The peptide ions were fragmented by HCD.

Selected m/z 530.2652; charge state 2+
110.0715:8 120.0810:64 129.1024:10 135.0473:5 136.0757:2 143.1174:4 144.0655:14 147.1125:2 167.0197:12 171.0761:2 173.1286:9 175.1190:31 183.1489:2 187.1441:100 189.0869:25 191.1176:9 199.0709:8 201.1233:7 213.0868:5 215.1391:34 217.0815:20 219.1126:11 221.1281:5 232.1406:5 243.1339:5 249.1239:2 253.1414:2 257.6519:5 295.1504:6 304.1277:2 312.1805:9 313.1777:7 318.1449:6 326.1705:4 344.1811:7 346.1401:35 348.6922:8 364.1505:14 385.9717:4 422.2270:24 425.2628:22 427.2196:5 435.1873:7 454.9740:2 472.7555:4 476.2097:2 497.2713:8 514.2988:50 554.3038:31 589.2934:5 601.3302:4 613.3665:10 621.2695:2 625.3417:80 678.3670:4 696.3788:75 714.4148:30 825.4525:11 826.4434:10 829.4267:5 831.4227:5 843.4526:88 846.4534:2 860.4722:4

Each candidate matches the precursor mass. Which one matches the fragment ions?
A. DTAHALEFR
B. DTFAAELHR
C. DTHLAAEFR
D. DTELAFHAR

Pick B, DTFAAELHR.

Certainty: confident, 99%
Matched peaks:
110.0715  imm H
120.0810  imm F
175.1190  y1
189.0869  a2
191.1176  internal-FA-CO
199.0709  b2-H2O
215.1391  internal-EL-CO
217.0815  b2
219.1126  internal-FA
221.1281  internal-TF-CO
243.1339  internal-EL
249.1239  internal-TF
295.1504  y2-NH3
312.1805  y2
313.1777  y5++
346.1401  b3-H2O
348.6922  y6++
364.1505  b3
422.2270  y7++
425.2628  y3
435.1873  b4
472.7555  y8++
554.3038  y4
625.3417  y5
678.3670  y6-H2O
696.3788  y6
843.4526  y7